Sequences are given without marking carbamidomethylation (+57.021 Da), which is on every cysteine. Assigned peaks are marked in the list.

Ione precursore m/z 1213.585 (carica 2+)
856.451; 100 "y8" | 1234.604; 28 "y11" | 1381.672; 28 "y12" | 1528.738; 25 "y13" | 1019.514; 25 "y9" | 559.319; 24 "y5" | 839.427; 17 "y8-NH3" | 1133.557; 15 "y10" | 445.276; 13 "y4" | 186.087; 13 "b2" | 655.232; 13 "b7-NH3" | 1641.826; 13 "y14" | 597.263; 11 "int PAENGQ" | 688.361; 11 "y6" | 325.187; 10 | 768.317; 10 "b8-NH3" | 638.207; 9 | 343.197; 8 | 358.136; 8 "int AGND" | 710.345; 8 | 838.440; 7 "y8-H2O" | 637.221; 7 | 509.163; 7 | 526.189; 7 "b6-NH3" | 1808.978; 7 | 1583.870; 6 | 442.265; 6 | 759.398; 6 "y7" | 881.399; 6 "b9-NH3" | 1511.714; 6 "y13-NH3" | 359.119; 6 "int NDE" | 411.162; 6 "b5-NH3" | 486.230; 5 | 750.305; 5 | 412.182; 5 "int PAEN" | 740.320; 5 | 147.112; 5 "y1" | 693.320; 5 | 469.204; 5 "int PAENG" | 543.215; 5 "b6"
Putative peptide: ANAGNDELLFFTNYPAENGQLK - 99%
Mods: none | Molecular formula: C108H160N28O36 | Bond coverage: 14 of 21 | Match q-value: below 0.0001 | Protein: Uncharacterized protein (CUB97_09340, A0A2M8MB08) | Organism: Prevotella intermedia

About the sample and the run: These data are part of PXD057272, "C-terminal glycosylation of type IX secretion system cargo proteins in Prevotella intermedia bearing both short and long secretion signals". The specimen is from Prevotella intermedia ATCC 25611 = DSM 20706. Recorded for this sample: strain: ATCC 25611; medium: brain-heart infusion and tryptic soy broth with hemin, vitamin K and cysteine; time: 24 h growth. The protease here was trypsin. The spectra were recorded on Orbitrap Fusion Lumos.